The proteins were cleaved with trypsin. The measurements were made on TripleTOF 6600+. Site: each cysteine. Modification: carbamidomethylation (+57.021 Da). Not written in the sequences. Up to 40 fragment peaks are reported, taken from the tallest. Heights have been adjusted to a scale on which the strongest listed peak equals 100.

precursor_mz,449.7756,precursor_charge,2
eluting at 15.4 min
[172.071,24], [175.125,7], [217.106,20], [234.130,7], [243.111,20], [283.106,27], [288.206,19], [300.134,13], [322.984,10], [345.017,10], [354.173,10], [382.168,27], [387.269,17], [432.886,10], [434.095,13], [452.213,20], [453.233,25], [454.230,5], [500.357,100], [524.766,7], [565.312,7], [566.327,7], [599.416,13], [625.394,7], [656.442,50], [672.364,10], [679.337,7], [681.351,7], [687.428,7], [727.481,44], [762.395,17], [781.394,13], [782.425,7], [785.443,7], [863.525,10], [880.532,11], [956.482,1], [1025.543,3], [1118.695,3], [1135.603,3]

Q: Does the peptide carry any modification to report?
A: No.

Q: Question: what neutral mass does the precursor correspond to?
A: Computed: 897.537 Da. Method: (m/z − 1.00728) × 2.

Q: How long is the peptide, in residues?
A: 9 residues.

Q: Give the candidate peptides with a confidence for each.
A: GNAGVIVLR (firm)

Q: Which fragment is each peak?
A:
500.357: y_4
656.442: y_6
727.481: y_7
283.106: b_4-NH3
382.168: b_5-NH3
172.071: b_2
243.111: b_3
288.206: y_2
387.269: y_3
300.134: b_4
599.416: y_5

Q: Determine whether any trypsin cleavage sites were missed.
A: Zero missed sites.

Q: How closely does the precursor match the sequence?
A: The computed m/z is 449.7771; the error is therefore -3.3 ppm.

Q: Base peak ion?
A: You are looking at y_4 at m/z 500.357, which corresponds to the last 4 residues (IVLR), charge 1+.

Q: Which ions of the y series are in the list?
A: y2, y3, y4, y5, y6 and y7.